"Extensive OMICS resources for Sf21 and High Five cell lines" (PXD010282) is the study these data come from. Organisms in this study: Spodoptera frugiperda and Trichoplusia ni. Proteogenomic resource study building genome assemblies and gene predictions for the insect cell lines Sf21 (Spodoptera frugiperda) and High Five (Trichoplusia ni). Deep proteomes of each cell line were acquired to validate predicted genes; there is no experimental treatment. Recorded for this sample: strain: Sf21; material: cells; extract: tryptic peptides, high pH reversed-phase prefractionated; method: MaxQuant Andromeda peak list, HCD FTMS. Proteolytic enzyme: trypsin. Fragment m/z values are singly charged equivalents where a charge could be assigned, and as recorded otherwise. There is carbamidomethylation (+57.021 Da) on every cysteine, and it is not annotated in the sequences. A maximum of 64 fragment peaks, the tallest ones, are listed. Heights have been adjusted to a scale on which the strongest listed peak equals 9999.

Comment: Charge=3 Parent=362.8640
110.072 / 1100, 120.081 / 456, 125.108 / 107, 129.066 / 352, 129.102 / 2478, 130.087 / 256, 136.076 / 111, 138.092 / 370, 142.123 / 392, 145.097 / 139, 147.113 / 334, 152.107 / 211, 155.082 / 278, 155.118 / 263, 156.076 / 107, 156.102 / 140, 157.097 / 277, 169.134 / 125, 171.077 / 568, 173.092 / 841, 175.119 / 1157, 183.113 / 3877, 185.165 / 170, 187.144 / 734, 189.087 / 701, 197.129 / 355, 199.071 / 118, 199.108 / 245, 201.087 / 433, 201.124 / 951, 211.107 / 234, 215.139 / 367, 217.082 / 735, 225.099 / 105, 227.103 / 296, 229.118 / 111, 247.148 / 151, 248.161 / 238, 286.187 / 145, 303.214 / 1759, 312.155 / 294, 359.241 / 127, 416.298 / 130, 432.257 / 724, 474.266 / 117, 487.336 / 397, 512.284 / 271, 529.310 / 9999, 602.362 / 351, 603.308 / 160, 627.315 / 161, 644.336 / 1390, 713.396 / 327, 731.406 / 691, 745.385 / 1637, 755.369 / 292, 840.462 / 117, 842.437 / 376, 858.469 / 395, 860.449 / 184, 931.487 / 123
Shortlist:
#1 EVLTDPEKR (99%)
Modified residues: none
Chemical formula: C46H79N13O17
Calculated mass: 1085.5717 Da
Mass error: -1.4 ppm
Share of listed intensity explained: 56%
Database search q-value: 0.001
Precursor neutral mass: 1085.570 Da
Order not fixed by the main ion series: E1-V2
Peak labels: 175.12 = y1, 303.21 = y2, 432.26 = y3, 529.31 = y4, 644.34 = y5, 745.39 = y6, 858.47 = y7, 229.12 = b2, 286.19 = y2-17, 512.28 = y4-17, 627.32 = y5-17, 840.46 = y7-18, 211.11 = b2-18, 201.12 = a2, 187.14 = int LT-28, 189.09 = int TD-28, 197.13 = int LT-18, 199.07 = int TD-18, 199.11 = int PE-28, 215.14 = int LT, 217.08 = int TD, 227.10 = int PE